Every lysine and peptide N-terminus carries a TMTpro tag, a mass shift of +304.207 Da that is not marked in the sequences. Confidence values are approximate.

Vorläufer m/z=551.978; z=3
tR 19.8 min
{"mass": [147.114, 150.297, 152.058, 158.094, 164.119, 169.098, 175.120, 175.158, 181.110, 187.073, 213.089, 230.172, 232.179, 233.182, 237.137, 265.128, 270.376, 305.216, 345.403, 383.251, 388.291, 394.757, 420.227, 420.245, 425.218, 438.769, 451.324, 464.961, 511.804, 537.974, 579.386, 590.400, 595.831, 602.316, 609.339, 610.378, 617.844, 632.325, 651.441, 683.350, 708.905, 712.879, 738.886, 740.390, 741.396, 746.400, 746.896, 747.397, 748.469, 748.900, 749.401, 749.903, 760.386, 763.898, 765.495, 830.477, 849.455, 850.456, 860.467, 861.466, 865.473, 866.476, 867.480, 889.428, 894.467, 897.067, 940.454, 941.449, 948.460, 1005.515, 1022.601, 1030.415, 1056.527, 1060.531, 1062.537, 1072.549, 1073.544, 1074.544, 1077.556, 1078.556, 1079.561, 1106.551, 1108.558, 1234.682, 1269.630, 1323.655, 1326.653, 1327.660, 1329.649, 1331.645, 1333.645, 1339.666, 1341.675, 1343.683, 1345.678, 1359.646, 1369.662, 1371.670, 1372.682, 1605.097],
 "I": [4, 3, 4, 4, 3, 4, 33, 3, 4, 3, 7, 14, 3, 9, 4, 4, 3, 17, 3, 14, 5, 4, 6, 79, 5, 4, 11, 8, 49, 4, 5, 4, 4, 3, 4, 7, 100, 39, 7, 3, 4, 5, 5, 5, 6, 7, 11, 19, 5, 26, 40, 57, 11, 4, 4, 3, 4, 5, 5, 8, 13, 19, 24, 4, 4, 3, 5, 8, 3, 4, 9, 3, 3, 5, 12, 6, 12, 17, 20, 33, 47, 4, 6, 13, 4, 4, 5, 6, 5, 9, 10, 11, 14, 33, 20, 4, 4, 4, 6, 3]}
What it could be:
1) DPDAGEGTKR - 99%
Cleavages seen: 5 of 9
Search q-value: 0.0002
Organism: Mus musculus
Precursor neutral mass: 1652.912 Da
Order not shown by the fragments: P2-D3, A4-G5, G7-K9
Annotated peaks: [(158.09, "y1-NH3"), (175.12, "y1"), (305.22, "cleaved tag"), (383.25, "y4²⁺"), (420.25, "b1"), (438.77, "y5-H2O²⁺"), (511.80, "y7²⁺"), (590.40, "y2-NH3"), (617.84, "y9²⁺"), (632.33, "b3"), (748.47, "y4-NH3"), (760.39, "b5"), (765.50, "y4"), (889.43, "b6"), (1022.60, "y7"), (1234.68, "y9")]

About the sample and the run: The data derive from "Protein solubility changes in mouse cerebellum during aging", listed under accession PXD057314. The sample material stems from Mus musculus. Sample details: run type: fraction series; material: cerebellum; fraction: 42. Protease for the digest: trypsin. The measurements used Orbitrap Exploris 480 as the mass spectrometer and HCD for fragmentation.